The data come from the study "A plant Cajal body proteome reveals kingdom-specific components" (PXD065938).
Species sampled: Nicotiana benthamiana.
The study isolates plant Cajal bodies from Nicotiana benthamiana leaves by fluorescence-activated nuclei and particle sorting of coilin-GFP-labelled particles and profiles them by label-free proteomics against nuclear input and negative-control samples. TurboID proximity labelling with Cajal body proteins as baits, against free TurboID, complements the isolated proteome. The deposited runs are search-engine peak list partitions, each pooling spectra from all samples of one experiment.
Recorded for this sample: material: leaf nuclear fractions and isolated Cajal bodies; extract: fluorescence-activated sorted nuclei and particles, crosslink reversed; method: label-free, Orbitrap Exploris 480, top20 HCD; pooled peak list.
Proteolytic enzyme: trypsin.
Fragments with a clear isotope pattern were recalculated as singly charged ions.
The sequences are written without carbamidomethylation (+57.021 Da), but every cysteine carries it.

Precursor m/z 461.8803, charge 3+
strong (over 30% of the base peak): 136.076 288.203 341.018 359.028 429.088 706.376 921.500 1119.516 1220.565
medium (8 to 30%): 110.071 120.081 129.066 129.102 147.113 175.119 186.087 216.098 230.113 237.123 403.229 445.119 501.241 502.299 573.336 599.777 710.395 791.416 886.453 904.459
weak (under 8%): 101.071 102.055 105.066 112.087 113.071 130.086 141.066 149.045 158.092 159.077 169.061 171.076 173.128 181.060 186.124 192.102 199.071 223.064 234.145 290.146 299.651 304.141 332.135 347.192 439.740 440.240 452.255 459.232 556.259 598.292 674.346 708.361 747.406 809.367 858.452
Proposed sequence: YTSDRYPPGGDR
Confidence in the match: 0.99
Modifications: none; Bond coverage: 7 of 11; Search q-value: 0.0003; Observed mass: 1382.619 Da
Explained peaks:
175.12: y1
290.15: y2
501.24: y5
598.29: y6
299.65: y6++
459.23: y8++
1119.52: y10
1220.57: y11
158.09: y1-NH3
237.12: a2
112.09: imm(R-NH3)
136.08: imm(Y)